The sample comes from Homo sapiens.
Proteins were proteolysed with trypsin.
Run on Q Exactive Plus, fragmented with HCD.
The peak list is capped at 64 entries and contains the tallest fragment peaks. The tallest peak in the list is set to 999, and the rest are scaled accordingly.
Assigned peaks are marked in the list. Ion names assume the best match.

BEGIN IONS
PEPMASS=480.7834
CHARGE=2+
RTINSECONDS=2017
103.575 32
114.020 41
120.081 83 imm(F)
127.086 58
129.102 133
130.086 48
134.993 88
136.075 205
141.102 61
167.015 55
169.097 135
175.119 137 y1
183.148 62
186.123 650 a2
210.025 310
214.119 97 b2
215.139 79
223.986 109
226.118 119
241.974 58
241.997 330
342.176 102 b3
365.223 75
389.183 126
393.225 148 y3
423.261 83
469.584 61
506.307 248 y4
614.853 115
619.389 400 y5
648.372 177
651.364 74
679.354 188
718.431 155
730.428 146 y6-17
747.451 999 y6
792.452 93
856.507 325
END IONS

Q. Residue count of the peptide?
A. It has 8 residues.

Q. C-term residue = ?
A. R = arginine.

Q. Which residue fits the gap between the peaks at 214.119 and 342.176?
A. Spacing 128.057 -> glutamine (Q), residue mass 128.059.

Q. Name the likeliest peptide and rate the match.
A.
- NVQLLFAR [0.99]

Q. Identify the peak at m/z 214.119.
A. The identity of the m/z 214.119 peak is b2: the first 2 residues (NV), charge 1+.

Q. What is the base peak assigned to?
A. The identity of the m/z 747.451 peak is y6: the last 6 residues (QLLFAR), charge 1+.